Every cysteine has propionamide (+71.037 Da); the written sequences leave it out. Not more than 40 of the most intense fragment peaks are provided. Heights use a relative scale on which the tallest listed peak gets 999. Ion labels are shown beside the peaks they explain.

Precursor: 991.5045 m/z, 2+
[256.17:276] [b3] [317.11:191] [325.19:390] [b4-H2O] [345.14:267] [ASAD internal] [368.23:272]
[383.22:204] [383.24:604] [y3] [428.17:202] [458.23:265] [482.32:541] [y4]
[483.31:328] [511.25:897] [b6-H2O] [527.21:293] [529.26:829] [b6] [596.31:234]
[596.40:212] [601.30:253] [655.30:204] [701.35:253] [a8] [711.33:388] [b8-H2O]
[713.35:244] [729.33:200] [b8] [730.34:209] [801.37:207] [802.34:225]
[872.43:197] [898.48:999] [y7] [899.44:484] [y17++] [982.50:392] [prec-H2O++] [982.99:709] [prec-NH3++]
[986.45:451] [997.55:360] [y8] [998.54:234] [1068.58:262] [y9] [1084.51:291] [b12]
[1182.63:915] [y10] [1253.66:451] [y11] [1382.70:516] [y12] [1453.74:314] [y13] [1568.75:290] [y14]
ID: ALASADAEANAVCEIVHVK
Estimated probability: 99%
Not ruled out: none
Elemental formula: C84H140N24O29S | Share of listed intensity explained: 71% | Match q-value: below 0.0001 | Taxon: Homo sapiens | Residues whose order the peaks leave open: A1-L2, S4-A5, C13-I15, H17-K19

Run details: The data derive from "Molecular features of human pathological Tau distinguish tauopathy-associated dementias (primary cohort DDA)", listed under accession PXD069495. This one is from Homo sapiens. Proteins were subjected to digestion with trypsin. The measurements were made on timsTOF Pro.